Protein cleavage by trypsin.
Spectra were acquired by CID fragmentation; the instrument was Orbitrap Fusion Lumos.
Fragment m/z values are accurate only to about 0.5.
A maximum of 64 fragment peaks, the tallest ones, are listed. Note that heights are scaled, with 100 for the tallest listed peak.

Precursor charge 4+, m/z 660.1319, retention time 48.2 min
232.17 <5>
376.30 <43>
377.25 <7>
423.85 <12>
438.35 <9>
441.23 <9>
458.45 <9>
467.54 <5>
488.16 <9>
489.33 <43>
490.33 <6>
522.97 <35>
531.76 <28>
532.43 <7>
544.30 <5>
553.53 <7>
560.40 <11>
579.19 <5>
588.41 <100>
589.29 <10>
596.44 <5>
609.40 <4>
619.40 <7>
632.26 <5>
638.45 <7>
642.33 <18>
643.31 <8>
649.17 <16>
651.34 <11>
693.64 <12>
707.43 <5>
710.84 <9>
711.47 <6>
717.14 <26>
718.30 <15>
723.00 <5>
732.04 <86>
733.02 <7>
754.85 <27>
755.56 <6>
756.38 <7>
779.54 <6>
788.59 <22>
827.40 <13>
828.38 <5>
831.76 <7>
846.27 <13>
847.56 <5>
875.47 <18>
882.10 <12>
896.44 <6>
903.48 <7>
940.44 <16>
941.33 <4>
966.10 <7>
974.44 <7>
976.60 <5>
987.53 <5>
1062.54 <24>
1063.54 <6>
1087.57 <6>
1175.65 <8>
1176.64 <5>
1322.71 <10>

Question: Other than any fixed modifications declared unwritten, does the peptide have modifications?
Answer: Yes. Mods: a TMT 6/10/11-plex tag on the N-terminus and a TMT 6/10/11-plex tag on K19.

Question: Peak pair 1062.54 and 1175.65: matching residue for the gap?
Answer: That is a gap of 113.11, so it matches leucine or isoleucine (L/I) (residue mass 113.08).

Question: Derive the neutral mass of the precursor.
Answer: Taking the proton mass 1.00728 off the m/z and then multiplying by 4 gives 2636.498 Da.

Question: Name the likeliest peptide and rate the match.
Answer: (tmt)-ELFVQSEIFPLETPAFAIK(tmt)
Reliability: 0.99

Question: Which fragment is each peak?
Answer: 588.41 is b8^2 | 732.04 is y11^2 | 489.33 is y2 | 376.30 is y1 | 531.76 is b7^2 | 1062.54 is b7 | 788.59 is y12^2 | 875.47 is y6 | 882.10 is b13^2 | 423.85 is b5^2 | 560.40 is y3 | 1322.71 is b9 | 710.84 is b10^2 | 438.35 is y6^2 | 1175.65 is b8 | 966.10 is b15^2 | 619.40 is b3 | 553.53 is y8^2 | 377.25 is y1 13C | 490.33 is y2 13C | 1063.54 is b7 13C | 779.54 is y12-18^2 | 1087.57 is y8-18 | 896.44 is y14^2 | 707.43 is y4 | 976.60 is y7 | 723.00 is y11-18^2 | 1176.64 is b8 13C

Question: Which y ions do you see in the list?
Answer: y1, y2, y3, y4, y6, y7, y8, y11, y12 and y14.

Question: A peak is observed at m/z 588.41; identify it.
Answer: The ion observed at m/z 588.41 is b8^2. It represents the first 8 residues (ELFVQSEI), charge 2+.